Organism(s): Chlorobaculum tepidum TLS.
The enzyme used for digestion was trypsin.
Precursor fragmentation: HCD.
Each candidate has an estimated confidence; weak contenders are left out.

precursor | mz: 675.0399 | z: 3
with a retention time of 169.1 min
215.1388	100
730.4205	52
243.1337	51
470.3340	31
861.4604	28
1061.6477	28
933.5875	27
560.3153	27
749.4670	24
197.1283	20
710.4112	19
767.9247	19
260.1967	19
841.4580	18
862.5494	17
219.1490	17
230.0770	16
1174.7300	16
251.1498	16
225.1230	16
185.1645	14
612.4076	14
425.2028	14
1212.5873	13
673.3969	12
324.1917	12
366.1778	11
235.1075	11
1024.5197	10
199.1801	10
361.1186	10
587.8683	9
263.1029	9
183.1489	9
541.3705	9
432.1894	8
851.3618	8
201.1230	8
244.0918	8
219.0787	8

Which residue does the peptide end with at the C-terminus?
Lysine (K).

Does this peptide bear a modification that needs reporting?
Nope.

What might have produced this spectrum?
EIVFDGGMIQALHAAPILK
Certainty: 99%

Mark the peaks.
{"a2": 215.14, "b2": 243.13, "y4": 470.33, "y10": 1061.65, "y9": 933.59, "y7": 749.47, "y14(2+)": 710.41, "y15(2+)": 767.92, "y2": 260.20, "y16(2+)": 841.46, "y8": 862.55, "int DGG": 230.08, "y11": 1174.73, "int LH": 251.15, "b2-H2O": 225.12, "y6": 612.41, "b3-H2O": 324.19, "int FD-CO": 235.11, "int DGGM": 361.12, "y11(2+)": 587.87, "int FD": 263.10, "y5": 541.37}

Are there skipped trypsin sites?
Count: 0.

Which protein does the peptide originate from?
GDP-mannose pyrophosphatase (CT1365, Q8KCP8), residues 162 to 180.